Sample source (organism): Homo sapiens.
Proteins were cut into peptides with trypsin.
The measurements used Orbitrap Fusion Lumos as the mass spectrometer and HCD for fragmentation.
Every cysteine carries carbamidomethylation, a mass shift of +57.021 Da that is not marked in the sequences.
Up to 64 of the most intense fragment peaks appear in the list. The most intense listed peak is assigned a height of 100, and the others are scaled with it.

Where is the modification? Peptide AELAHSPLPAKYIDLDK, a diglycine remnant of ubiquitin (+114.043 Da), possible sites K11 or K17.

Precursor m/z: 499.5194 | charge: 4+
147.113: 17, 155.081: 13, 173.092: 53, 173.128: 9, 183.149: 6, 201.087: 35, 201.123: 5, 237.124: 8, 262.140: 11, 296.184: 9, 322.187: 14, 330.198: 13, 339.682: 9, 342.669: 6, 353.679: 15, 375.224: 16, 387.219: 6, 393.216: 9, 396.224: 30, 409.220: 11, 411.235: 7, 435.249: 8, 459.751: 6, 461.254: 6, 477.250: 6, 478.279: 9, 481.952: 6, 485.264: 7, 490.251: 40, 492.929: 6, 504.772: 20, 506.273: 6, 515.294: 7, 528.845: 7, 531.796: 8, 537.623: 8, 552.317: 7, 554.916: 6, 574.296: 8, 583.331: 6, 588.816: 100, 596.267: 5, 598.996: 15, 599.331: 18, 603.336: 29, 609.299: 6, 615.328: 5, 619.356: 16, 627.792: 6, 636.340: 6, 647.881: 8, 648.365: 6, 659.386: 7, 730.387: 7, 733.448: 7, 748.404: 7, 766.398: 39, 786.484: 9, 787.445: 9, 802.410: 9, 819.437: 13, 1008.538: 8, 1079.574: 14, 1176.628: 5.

The modification is on K11: AELAHSPLPAK[GG]YIDLDK. On the basis of y4+ at 490.251, y5+ at 603.336 and y6+ at 766.398, the site that fits is K11, not K17.

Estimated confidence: 99%
Peaks accounted for:
mz,ion
147.11,y1+
173.09,a2+
201.09,b2+
262.14,y2+
322.19,int LAH
353.68,b7++
375.22,y3+
409.22,int LAHS
411.24,int PAK[GG]
485.26,b10-H2O++
490.25,y4+
504.77,y7++
537.62,y13+++
574.30,int PAK[GG]Y
588.82,y9++
599.00,y15+++
599.33,y15+++ iso1
603.34,y5+
609.30,b6+
766.40,y6+
802.41,b14-NH3++
819.44,b8+
1008.54,y7+
1079.57,y8+
1176.63,y9+